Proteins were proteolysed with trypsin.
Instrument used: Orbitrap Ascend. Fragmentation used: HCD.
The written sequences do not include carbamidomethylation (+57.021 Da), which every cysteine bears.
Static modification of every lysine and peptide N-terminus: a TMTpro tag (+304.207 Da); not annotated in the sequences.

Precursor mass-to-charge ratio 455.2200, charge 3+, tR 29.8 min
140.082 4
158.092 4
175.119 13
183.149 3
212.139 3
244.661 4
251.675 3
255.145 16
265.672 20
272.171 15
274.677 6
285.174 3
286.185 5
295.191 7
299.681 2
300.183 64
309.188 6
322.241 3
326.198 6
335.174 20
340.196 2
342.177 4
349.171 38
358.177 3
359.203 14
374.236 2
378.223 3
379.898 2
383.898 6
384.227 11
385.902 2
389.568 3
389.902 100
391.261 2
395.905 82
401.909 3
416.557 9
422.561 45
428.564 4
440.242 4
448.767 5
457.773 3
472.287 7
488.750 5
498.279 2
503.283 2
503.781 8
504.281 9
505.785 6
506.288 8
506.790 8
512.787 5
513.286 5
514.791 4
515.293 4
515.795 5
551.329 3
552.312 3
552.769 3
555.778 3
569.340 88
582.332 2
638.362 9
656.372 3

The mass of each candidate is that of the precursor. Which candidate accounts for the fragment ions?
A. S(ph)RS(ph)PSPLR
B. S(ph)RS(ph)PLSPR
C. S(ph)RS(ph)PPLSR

Candidate B.

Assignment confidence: 0.99
Ion assignments:
y1-NH3: 158.09
y1: 175.12
y2-NH3: 255.15
b2-H3PO4²⁺: 265.67
y2: 272.17
y5²⁺: 285.17
y3-NH3: 342.18
b3-H3PO4²⁺: 349.17
y3: 359.20
parent-H3PO4³⁺: 422.56
y4: 472.29
y5-H2O: 551.33
y5-NH3: 552.31
y5: 569.34
y6-H3PO4: 638.36